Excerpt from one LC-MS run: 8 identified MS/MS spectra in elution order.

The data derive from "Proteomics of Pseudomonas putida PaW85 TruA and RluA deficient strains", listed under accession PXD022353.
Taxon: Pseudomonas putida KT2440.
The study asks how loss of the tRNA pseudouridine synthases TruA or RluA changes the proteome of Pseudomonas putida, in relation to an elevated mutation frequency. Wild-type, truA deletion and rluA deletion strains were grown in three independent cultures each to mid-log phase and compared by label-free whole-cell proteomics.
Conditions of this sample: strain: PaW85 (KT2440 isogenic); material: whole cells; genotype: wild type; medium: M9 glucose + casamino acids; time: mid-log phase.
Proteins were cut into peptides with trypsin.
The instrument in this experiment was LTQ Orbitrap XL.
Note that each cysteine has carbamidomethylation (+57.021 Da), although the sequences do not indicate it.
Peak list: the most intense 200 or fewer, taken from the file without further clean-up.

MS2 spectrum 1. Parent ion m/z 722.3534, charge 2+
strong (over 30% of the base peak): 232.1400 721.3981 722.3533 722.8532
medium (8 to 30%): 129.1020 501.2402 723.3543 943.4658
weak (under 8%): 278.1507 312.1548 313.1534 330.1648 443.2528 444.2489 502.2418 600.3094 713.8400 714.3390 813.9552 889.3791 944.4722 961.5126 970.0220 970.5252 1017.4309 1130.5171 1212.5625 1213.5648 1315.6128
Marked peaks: 232.1400 [y2 +GR] | 1017.4309 [y9] | 1130.5171 [y10 +L] | 1315.6128 [y12 +GQ] | 1212.5625 [b11] | 713.8400 [precursor-17^2] | 722.3533 [precursor^2] | 714.3390 [precursor-17^2 M+1] | 722.8532 [precursor^2 M+1] | 723.3543 [precursor^2 M+2] | 1213.5648 [b11 M+1]
Proposed peptide: KGQLECEVPGNGR 90%
Calculated monoisotopic mass: 1442.6936 Da | Precursor neutral mass: 1442.692 Da

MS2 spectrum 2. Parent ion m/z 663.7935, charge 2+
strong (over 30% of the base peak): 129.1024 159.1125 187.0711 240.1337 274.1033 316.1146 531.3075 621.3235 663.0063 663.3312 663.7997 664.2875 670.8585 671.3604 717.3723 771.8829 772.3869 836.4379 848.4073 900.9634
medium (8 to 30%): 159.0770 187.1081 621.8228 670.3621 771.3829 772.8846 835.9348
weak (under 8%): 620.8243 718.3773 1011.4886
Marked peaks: 531.3075 [y4] | 717.3723 [y6 +GE] | 848.4073 [y7 +M] | 187.0711 [b2 +GE] | 316.1146 [b3 +E] | 129.1024 [y1-18] | 159.0770 [a2] | 663.7997 [precursor^2] | 718.3773 [y6 M+1]
Proposed peptide: GEEYMGEPMRK 99%
Calculated monoisotopic mass: 1325.5744 Da | Precursor neutral mass: 1325.572 Da

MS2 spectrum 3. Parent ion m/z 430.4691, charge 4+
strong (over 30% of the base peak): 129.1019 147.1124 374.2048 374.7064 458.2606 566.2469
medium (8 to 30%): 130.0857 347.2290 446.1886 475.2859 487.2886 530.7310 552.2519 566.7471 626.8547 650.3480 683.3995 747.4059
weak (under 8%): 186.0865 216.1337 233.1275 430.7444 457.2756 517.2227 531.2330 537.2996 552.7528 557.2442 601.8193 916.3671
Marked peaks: 147.1124 [y1 +K] | 347.2290 [y3 +SL] | 475.2859 [y4 +Q] | 537.2996 [y9^2] | 601.8193 [y10^2 +E] | 216.1337 [b2 +SK] | 446.1886 [b4 +DD] | 517.2227 [b5 +A] | 530.7310 [b9^2] | 566.2469 [b10^2 +A] | 129.1019 [y1-18] | 130.0857 [y1-17] | 457.2756 [y4-18] | 458.2606 [y4-17] | 557.2442 [b10-18^2] | 531.2330 [b9^2 M+1] | 566.7471 [b10^2 M+1]
Proposed peptide: SKDDAEEREAIQSLK 99%
Calculated monoisotopic mass: 1717.8483 Da | Precursor neutral mass: 1717.847 Da

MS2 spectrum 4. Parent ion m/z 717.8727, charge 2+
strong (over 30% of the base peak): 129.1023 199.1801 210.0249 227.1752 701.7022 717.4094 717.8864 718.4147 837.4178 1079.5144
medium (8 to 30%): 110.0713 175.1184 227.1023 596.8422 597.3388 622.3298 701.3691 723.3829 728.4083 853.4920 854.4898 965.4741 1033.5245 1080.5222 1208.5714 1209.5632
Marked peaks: 175.1184 [y1 +R] | 622.3298 [y5] | 723.3829 [y6 +T] | 837.4178 [y7 +N] | 965.4741 [y9 +GA] | 1079.5144 [y10 +N] | 1208.5714 [y11 +E] | 227.1752 [b2 +LL] | 199.1801 [a2] | 1080.5222 [y10 M+1]
Proposed peptide: LLENGANTSFVNR 99%
Calculated monoisotopic mass: 1433.7263 Da | Precursor neutral mass: 1433.731 Da

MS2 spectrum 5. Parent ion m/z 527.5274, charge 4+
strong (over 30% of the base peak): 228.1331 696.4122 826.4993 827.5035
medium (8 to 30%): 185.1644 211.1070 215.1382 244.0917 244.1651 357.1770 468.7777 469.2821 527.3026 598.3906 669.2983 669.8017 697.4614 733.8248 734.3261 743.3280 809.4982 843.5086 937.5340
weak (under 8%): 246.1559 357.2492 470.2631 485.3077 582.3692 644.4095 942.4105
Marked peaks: 743.3280 [y7] | 582.3692 [b5] | 696.4122 [b6 +N] | 809.4982 [b7 +L]
Proposed peptide: IRQLANLLDQAQGSDEHAK 90%
Calculated monoisotopic mass: 2106.0818 Da | Precursor neutral mass: 2106.080 Da

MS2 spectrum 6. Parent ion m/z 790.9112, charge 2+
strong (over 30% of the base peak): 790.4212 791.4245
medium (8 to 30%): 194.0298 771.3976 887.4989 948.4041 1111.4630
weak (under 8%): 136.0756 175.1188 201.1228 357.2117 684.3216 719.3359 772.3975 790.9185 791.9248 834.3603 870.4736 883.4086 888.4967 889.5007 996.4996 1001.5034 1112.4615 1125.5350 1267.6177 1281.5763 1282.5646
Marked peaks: 175.1188 [y1 +R] | 684.3216 [y6] | 883.4086 [y8 +AQ] | 996.4996 [y9 +L] | 1125.5350 [y10 +E] | 1267.6177 [y12 +AA] | 201.1228 [b2 +SL]
Proposed peptide: SLIAAELAQPHGSMR 99%
Calculated monoisotopic mass: 1579.8141 Da | Precursor neutral mass: 1579.808 Da

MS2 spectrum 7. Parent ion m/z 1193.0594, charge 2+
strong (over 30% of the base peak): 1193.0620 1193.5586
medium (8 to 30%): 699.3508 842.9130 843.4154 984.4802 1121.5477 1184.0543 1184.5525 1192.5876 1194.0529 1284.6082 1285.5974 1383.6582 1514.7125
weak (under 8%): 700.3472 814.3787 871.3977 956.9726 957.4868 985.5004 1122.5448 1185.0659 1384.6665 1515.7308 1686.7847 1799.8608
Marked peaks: 699.3508 [y6] | 814.3787 [y7 +D] | 984.4802 [y9 +GL] | 1121.5477 [y10 +H] | 1284.6082 [y11 +Y] | 1383.6582 [y12 +V] | 1514.7125 [y13 +M] | 842.9130 [y15^2 +GL] | 1799.8608 [y16 +D] | 956.9726 [y17^2 +I] | 871.3977 [b8] | 1686.7847 [b15] | 1184.0543 [precursor-18^2] | 1193.0620 [precursor^2] | 843.4154 [y15^2 M+1] | 1122.5448 [y10 M+1] | 1184.5525 [precursor-18^2 M+1] | 1193.5586 [precursor^2 M+1] | 1194.0529 [precursor^2 M+2] | 1384.6665 [y12 M+1]
Proposed peptide: EVEDIDGLMVYHGLDGQNQPR 99%
Calculated monoisotopic mass: 2384.1067 Da | Precursor neutral mass: 2384.104 Da

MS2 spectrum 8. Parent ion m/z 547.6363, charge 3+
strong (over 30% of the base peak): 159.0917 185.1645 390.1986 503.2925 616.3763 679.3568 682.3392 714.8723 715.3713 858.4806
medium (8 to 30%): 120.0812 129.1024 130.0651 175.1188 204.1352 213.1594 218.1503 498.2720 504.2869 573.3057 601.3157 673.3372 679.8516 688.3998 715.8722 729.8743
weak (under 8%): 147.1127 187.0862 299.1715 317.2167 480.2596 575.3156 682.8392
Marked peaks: 147.1127 [y1 +K] | 218.1503 [y2 +A] | 317.2167 [y3 +V] | 503.2925 [y4 +W] | 616.3763 [y5 +L] | 858.4806 [y7 +NQ] | 299.1715 [b3 +QAV] | 498.2720 [b5 +QA] | 129.1024 [y1-18] | 480.2596 [b5-18] | 159.0917 [imm(W)]
Proposed peptide: QAVQAWVNQLWVAK 99%
Calculated monoisotopic mass: 1639.8835 Da | Precursor neutral mass: 1639.887 Da